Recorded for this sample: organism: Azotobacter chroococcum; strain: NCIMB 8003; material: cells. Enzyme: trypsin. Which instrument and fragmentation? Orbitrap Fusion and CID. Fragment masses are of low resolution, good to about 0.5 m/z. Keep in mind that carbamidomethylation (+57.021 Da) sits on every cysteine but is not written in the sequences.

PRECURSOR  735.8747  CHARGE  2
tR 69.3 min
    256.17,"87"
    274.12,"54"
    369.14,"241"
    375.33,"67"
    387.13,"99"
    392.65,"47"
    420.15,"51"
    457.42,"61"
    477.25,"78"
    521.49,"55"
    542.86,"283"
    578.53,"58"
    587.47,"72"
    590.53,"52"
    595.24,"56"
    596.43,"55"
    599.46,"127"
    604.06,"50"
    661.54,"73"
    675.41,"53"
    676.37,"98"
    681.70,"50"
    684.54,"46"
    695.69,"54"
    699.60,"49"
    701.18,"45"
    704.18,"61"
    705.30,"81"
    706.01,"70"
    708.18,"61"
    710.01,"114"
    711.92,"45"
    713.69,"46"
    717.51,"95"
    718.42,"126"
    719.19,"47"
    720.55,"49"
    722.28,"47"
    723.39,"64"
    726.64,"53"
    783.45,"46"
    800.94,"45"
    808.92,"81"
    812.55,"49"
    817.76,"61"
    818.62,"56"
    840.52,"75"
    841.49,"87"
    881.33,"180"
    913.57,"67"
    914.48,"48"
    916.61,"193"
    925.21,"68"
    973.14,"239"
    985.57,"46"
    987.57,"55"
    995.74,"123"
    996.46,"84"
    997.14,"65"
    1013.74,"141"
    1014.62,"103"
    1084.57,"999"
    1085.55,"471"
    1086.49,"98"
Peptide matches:
- DASIPFSYLGGTSR: 0.99
Calculated monoisotopic mass: 1469.7151 Da; Order not shown by the fragments: D1-S3, G11-R14
Labelled peaks: y10 (1084.57) | y10 13C (1085.55) | y10^2 (542.86) | b4-H2O (369.14) | b8 (881.33) | y11^2 (599.46) | b7 (718.42) | b4 (387.13) | b3-H2O (256.17) | y5 (477.25) | y8 (840.52) | y9 (987.57) | b3 (274.12) | y4 (420.15)